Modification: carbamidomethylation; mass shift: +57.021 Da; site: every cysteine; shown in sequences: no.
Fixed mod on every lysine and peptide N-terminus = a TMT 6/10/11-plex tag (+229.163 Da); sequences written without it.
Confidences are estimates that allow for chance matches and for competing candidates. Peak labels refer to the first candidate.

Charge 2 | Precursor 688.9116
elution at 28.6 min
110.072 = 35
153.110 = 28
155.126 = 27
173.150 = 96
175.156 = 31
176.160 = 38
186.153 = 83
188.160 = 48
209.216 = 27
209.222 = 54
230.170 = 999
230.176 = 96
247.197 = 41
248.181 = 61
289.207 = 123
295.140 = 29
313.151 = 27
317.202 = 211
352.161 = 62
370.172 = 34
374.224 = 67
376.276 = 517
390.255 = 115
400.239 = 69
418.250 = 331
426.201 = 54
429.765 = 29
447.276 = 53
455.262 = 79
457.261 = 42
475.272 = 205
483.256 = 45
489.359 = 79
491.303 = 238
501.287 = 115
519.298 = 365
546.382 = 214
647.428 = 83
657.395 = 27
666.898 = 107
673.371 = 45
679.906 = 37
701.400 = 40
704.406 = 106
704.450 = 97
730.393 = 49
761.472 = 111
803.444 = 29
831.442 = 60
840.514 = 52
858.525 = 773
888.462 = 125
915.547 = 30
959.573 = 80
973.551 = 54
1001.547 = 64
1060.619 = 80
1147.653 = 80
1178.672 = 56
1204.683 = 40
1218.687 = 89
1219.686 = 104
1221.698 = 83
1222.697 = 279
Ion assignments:
y1 +K	376.276
y2 +I	489.359
y3 +G	546.382
y4 +T	647.428
y5 +G	704.450
y6 +G	761.472
y7 +P	858.525
y7^2+	429.765
y8 +T	959.573
y9 +T	1060.619
b1 +S	317.202
b2 +T	418.250
b3 +T	519.298
b5 +PG	673.371
b6 +G	730.393
b7 +T	831.442
b8 +G	888.462
b9 +I	1001.547
y7-H2O	840.514
b2-H2O	400.239
b3-H2O	501.287
a1	289.207
a2	390.255
a3	491.303
a7	803.444
a9	973.551
p-H2O^2+	679.906
internal TPGG	313.151
internal PGGTG	370.172
internal PGGTGI	483.256
whole tag	230.170
Best hit: STTPGGTGIK [0.99]
Modified residues: only the fixed ones; Molecular formula: C54[13C]8H107N13[15N]2O19; Mass error: +0.7 ppm; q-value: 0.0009; Species: Homo sapiens; Measured neutral mass: 1375.809 Da

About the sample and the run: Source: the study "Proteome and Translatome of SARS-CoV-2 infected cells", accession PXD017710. organism=Homo sapiens. Experimental condition: run type: fraction series; material: cells; fraction: 5. The peptides result from digestion with trypsin. The instrument in this experiment was Q Exactive HF; ions were fragmented by HCD.